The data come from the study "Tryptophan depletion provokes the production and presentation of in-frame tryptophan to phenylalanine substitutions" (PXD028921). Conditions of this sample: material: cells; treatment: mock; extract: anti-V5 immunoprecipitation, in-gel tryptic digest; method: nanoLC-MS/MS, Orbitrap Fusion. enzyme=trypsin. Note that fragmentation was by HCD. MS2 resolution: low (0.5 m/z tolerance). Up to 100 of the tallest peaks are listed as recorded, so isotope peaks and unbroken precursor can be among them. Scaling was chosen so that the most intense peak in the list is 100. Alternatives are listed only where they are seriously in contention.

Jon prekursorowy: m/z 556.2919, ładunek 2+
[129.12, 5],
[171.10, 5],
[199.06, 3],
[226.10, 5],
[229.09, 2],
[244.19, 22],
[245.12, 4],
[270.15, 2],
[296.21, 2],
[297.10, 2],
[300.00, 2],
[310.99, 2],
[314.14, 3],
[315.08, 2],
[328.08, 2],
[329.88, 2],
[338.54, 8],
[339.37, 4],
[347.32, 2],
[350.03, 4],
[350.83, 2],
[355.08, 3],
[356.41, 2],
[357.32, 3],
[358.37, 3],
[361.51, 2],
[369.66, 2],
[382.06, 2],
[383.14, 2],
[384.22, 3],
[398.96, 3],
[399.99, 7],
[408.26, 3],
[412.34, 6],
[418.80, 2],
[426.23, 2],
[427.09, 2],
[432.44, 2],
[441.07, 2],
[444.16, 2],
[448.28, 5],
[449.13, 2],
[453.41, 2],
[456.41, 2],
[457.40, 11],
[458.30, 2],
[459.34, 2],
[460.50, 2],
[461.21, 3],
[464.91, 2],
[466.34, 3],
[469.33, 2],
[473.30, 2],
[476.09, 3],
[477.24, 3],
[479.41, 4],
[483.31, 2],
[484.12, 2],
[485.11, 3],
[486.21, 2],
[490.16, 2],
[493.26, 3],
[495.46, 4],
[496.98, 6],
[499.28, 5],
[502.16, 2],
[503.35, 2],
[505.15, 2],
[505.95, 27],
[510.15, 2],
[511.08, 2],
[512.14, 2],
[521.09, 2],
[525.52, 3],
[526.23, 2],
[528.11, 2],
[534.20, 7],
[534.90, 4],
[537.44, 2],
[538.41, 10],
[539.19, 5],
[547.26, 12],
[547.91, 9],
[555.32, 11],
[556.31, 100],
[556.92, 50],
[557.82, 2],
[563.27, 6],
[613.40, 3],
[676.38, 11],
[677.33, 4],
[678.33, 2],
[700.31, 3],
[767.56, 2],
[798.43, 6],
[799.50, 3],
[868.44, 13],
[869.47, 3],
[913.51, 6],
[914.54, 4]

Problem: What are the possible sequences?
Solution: TPDGNKSPAPK [0.99]

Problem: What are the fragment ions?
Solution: y1-H2O 129.12, a2 171.10, b2 199.06, y2 244.19, b3-H2O 296.21, b3 314.14, y8^2+ 399.99, y4 412.34, y9^2+ 457.40, y5 499.28, y10^2+ 505.95, precursor-H2O^2+ 547.26, b6 613.40, b7 700.31, y8 798.43, y8 isotope 799.50, b9 868.44, b9 isotope 869.47, y9 913.51, y9 isotope 914.54

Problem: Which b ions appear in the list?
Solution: b2, b3, b6, b7 and b9.